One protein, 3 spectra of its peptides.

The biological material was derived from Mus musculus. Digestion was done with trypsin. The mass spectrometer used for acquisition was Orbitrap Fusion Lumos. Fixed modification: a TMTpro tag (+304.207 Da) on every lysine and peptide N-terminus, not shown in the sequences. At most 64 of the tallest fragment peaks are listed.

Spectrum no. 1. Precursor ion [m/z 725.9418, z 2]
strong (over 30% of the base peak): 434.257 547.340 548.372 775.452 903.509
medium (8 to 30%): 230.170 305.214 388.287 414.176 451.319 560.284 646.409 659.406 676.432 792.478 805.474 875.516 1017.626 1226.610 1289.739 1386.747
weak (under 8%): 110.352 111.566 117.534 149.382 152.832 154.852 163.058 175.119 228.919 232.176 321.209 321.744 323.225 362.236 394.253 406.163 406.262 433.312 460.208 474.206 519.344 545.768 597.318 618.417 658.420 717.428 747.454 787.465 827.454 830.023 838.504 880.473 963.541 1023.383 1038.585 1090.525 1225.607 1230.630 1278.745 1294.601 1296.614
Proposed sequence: EIVEQPK - confident
What each peak is:
- 548.372: y2
- 903.509: b5
- 434.257: b1
- 775.452: b4
- 547.340: b2
- 646.409: b3
- 305.214: cleaved tag
- 451.319: y1
- 659.406: y3-NH3
- 805.474: y4
- 1017.626: y6
- 676.432: y3
- 875.516: a5
- 658.420: y3-H2O
- 406.262: a1
- 717.428: p-NH3++
- 519.344: a2
- 787.465: y4-H2O
- 747.454: a4
- 618.417: a3
- 433.312: y1-H2O

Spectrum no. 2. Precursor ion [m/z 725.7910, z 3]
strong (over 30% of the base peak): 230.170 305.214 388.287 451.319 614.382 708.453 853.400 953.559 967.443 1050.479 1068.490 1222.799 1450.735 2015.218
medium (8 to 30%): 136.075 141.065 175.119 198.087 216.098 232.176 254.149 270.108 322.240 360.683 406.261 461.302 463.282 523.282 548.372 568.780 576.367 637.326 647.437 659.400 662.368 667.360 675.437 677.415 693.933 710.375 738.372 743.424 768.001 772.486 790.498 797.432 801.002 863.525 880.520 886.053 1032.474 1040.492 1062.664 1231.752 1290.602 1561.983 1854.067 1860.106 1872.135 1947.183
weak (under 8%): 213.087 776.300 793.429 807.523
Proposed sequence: TGITLKPLEYK - confident
What each peak is:
- 953.559: y5
- 305.214: cleaved tag
- 451.319: y1
- 1222.799: b6
- 708.453: b8-NH3++
- 614.382: y2
- 677.415: b4
- 576.367: b3
- 790.498: b5
- 463.282: b2
- 743.424: y3
- 406.261: b1
- 647.437: internal-TLK
- 1561.983: b9
- 136.075: imm(Y)
- 772.486: b5-H2O
- 659.400: b4-H2O
- 548.372: a3

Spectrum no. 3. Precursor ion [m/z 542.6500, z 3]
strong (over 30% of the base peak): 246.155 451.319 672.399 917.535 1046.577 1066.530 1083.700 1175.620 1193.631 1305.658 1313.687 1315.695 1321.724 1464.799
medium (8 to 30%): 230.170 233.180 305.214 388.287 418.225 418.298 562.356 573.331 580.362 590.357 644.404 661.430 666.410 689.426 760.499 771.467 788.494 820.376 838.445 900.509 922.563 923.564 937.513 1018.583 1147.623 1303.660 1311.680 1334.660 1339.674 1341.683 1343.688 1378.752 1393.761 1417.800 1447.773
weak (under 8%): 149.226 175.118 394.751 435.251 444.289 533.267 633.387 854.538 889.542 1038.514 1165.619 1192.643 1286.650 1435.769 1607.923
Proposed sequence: REVVEEEK - confident
What each peak is:
- 451.319: y1
- 672.399: b3-NH3
- 1046.577: b6
- 917.535: b5
- 1175.620: b7
- 580.362: y2
- 573.331: b2-NH3
- 838.445: y4
- 305.214: cleaved tag
- 760.499: a4
- 1018.583: a6
- 562.356: a2
- 1147.623: y7-H2O
- 771.467: b4-NH3
- 590.357: b2
- 689.426: b3
- 900.509: b5-NH3
- 661.430: a3
- 788.494: b4
- 937.513: y5
- 889.542: a5
- 1165.619: y7
- 394.751: b4++

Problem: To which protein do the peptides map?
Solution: Myosin-binding protein C, fast-type (Mybpc2, Q5XKE0).

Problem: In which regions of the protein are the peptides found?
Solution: REVVEEEK (187-194), EIVEQPK (828-834), TGITLKPLEYK (1025-1035).

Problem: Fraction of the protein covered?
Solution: The sequence coverage is 26 of 1136 residues, equal to 2%.